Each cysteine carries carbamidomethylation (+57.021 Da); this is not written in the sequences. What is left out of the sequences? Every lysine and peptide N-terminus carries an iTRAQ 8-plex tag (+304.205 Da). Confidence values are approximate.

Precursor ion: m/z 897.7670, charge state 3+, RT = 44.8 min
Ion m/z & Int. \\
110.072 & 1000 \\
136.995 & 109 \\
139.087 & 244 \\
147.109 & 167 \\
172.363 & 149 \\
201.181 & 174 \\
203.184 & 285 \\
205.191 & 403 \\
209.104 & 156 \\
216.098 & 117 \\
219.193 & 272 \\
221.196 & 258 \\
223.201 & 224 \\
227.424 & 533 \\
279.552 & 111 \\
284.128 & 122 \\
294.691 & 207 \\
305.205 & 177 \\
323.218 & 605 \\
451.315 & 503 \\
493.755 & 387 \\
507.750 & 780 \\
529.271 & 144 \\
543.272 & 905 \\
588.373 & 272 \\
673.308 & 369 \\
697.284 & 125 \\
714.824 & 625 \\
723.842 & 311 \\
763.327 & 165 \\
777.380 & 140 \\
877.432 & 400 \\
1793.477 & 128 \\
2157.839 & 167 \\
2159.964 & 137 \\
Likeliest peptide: PSQMEHAMETMMFTFHK (confidence 0.90)
Mods: only the fixed ones | Elemental formula: C104[13C]14H183N29[15N]2O32S4 | Theoretical neutral mass: 2690.2939 Da | Precursor error: -5.5 ppm | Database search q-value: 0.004 | Observed mass: 2690.279 Da | Order not fixed by the main ion series: P1-E5, M8-E9, T10-F15
Matched peaks: y1 = 451.32, y2 = 588.37, y2^2+ = 294.69, b5 = 877.43, b6^2+ = 507.75, b7^2+ = 543.27, b9^2+ = 673.31, b10-18^2+ = 714.82, internal-HA = 209.10, internal-SQ = 216.10, H immonium = 110.07

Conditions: Species of origin: Capra hircus. The sample: strain: Anhui white goat; material: ovary; itraq mix: prepubertal and pubertal ovaries. Peptides were produced with trypsin as the protease. The spectra were recorded on Q Exactive HF.